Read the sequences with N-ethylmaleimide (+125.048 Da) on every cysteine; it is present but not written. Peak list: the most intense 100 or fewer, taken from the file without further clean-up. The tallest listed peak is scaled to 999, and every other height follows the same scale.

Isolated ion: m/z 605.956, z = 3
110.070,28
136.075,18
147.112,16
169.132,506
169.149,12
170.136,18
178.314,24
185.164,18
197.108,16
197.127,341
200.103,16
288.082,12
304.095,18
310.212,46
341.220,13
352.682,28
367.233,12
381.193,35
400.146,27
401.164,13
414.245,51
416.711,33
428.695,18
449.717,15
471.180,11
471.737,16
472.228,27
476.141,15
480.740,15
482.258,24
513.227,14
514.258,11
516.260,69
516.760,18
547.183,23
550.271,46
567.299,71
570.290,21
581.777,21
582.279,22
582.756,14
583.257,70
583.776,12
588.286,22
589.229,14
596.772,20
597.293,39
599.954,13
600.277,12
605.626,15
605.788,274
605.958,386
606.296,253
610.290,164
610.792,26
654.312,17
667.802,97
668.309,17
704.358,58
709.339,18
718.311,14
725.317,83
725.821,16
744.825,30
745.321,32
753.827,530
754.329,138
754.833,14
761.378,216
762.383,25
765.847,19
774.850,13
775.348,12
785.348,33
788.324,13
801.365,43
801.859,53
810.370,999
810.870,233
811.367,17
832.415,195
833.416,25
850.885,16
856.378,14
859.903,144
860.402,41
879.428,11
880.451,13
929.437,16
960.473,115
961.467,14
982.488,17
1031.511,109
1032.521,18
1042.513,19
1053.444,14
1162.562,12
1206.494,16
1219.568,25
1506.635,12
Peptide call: PVIGDDGMAQAGHH(+15.99)PARA
Assignment confidence: 0.95
Runners-up: none in contention
PTMs: oxidation on H14
Chemical formula: C75H118N26O25S
Cleavages seen: 14 of 17
Measured neutral mass: 1814.846 Da
Order taken from the database: P15-A18
Annotated peaks: 810.37 -> y16^2, 753.83 -> y15^2, 169.13 -> a2, 605.96 -> prec^3, 197.13 -> b2, 606.30 -> prec^3 M+1, 810.87 -> y16^2 M+1, 761.38 -> y7, 832.42 -> y8, 610.29 -> y12^2, 859.90 -> y17^2, 754.33 -> y15^2 M+1, 960.47 -> y9, 1031.51 -> y10, 667.80 -> y13^2, 725.32 -> y14^2, 567.30 -> y5, 516.26 -> y10^2, 704.36 -> y6, 801.86 -> y16-17^2, 414.25 -> y4, 310.21 -> b3, 550.27 -> y5-17, 801.37 -> y16-18^2, 860.40 -> y17^2 M+1, 381.19 -> y7^2, 785.35 -> b8, 416.71 -> y8^2, 745.32 -> y15-17^2, 744.83 -> y15-18^2, 110.07 -> immonium H, 352.68 -> y6^2, 472.23 -> y9-17^2, 610.79 -> y12^2 M+1, 762.38 -> y7 M+1, 833.42 -> y8 M+1, 1219.57 -> y12, 482.26 -> b5, 582.28 -> y11^2 M+1, 581.78 -> y11^2, 304.10 -> int. DGM, 170.14 -> a2 M+1, 516.76 -> y10^2 M+1, 1032.52 -> y10 M+1, 654.31 -> b7, 668.31 -> y13^2 M+1, 811.37 -> y16^2 M+2, 725.82 -> y14^2 M+1, 200.10 -> int. AQ, 480.74 -> y9^2, 754.83 -> y15^2 M+2, 856.38 -> b9, 401.16 -> int. IGDD, 599.95 -> prec-18^3, 600.28 -> prec-17^3, 1506.64 -> y15, 367.23 -> b4, 288.08 -> int. GDD

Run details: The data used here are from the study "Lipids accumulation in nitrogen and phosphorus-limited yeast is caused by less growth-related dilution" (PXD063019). Species listed for the study: Yarrowia lipolytica and Rhodotorula toruloides. Experimental condition: strain: IFO0880; material: cells; method: label-free data-dependent acquisition, Orbitrap Fusion Lumos. Enzymatic digestion was performed using trypsin. The data were collected using HCD fragmentation.